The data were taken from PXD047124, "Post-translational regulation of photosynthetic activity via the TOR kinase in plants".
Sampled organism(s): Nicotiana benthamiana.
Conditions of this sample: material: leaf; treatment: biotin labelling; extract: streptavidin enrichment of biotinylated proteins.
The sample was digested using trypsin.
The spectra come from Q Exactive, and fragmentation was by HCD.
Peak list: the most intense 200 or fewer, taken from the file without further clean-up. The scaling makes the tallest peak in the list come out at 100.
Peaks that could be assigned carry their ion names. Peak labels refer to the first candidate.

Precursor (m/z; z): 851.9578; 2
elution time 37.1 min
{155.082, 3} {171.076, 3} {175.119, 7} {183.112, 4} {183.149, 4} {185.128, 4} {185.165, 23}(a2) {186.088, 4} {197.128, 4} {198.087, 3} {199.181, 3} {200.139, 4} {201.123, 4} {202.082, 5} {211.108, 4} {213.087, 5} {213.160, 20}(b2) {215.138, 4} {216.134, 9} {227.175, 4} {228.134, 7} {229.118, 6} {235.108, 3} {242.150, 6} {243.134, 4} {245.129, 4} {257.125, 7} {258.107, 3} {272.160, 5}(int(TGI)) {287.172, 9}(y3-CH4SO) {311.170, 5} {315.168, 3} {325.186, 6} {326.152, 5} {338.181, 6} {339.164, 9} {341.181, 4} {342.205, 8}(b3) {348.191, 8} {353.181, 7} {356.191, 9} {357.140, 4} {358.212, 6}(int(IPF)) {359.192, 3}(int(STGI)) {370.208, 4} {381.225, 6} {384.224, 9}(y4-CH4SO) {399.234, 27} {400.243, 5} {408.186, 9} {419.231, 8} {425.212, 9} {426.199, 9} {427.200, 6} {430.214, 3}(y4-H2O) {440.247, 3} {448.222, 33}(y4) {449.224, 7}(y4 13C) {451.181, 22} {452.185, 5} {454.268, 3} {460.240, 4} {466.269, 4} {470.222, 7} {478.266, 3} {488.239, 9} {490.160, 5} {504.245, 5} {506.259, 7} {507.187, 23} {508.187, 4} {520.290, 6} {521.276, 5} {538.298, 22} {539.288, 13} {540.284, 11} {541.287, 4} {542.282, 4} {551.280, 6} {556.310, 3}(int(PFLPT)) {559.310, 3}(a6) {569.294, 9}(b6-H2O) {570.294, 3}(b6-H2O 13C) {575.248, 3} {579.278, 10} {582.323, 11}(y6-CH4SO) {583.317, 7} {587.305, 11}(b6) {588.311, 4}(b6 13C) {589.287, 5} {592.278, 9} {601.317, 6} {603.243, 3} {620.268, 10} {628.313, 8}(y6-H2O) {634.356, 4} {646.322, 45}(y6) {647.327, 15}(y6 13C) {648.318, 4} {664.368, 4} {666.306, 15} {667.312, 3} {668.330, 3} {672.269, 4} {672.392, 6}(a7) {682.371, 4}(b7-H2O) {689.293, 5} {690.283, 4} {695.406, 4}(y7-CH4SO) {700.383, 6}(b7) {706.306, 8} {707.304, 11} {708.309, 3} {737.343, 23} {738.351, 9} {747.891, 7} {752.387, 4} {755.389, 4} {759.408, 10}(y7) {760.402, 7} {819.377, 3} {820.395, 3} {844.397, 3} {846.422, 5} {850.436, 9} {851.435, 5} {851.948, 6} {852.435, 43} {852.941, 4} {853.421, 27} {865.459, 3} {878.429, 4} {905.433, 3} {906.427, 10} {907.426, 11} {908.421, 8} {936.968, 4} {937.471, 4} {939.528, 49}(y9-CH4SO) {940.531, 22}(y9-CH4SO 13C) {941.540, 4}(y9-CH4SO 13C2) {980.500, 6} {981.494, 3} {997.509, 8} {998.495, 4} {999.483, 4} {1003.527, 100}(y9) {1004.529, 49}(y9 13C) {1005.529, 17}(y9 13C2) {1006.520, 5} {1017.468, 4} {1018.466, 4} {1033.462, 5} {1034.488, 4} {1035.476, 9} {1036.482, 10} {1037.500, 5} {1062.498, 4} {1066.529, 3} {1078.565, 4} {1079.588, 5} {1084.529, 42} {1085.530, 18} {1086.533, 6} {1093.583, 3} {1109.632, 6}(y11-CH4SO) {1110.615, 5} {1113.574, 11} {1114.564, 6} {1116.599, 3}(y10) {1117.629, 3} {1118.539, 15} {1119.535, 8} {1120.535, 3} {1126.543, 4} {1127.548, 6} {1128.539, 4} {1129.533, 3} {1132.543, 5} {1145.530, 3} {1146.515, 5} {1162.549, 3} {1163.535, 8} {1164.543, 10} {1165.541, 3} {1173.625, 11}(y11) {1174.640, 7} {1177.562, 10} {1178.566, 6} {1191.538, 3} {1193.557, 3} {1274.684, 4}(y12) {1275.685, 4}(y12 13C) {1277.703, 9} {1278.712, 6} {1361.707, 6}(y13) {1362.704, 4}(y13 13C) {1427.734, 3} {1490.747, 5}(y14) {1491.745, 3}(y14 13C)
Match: LVESTGIPFLPTPM(+15.99)GK
P(correct): 0.99
Calculated mass: 1701.9011 Da | Cleavages seen: 9 of 15